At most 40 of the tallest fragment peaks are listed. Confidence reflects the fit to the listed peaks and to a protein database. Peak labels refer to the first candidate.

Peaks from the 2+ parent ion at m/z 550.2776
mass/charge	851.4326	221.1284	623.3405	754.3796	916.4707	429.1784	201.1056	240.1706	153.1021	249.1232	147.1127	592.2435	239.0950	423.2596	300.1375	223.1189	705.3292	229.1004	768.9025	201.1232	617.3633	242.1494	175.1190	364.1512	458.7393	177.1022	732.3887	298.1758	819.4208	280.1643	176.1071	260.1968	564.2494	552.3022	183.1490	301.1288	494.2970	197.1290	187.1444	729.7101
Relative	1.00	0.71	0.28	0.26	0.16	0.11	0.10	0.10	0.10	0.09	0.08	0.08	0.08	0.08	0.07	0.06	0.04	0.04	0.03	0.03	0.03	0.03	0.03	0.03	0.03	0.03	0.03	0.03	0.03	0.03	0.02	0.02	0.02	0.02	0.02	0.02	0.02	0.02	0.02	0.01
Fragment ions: 147.1127 y1, 260.1968 y2, 423.2596 y3, 552.3022 y4, 623.3405 y5, 754.3796 y6, 851.4326 y7, 249.1232 b2, 221.1284 a2, 201.1056 internal PM-CO, 229.1004 internal PM, 300.1375 internal PMA, 364.1512 internal AEY, 429.1784 internal PMAE, 592.2435 internal PMAEY, 705.3292 internal PMAEYL
Rank 1: TFPMAEYLK, confident
Mass error: -1.2 ppm; Matched intensity: 76%; Backbone bonds with an ion: 7 of 8; Protein match: Replication factor C subunit 2 (Rfc2, Q9WUK4); Position in protein: 300-308; Protein's organism: Mus musculus; Neutral mass: 1098.541 Da; Residues the ladder does not order: T1-F2

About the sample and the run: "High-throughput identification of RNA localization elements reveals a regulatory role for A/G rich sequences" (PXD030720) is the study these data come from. Species sampled: Mus musculus. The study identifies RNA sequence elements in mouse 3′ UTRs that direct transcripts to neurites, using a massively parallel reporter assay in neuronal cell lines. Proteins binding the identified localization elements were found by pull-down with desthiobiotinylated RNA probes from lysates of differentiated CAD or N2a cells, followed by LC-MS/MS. The digest was prepared with trypsin. MS used: Q Exactive HF. The peak lists were processed by MaxQuant, which moves fragments of known charge to their 1+ m/z.